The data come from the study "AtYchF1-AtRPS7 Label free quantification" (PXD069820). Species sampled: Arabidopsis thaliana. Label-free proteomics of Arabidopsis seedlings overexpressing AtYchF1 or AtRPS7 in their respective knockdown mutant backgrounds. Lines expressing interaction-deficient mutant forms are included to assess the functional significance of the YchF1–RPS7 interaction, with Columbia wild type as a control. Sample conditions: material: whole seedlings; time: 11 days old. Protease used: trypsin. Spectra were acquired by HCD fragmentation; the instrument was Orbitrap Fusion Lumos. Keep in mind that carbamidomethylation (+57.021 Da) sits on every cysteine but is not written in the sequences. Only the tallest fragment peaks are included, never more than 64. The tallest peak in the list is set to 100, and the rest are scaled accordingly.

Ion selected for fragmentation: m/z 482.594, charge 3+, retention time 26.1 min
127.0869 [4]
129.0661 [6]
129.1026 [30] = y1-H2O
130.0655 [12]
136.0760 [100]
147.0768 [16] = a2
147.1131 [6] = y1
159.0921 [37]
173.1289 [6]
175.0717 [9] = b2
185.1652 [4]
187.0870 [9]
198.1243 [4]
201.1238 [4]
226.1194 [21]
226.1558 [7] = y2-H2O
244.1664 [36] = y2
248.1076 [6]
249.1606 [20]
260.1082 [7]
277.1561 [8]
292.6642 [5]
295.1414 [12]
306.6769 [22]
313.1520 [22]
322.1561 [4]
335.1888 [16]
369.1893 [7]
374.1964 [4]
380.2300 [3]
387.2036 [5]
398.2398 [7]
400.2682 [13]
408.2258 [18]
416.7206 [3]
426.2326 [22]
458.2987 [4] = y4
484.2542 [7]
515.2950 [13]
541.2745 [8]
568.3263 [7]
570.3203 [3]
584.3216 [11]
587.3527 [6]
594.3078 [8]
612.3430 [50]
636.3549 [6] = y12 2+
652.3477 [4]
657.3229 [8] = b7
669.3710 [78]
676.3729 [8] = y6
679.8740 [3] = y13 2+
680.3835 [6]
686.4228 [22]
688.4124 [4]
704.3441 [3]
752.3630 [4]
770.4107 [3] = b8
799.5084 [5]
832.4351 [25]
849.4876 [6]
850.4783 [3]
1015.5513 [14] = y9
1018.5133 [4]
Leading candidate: SSGAKPEISMTIPK
Reliability: probable
Elemental formula: C62H108N16O21S; Calculated monoisotopic mass: 1444.7596 Da; Source protein: AT5G05960 protein (At5g05960, Q9FI90); Protein positions: 84-97; Species: Arabidopsis thaliana; Neutral mass: 1444.760 Da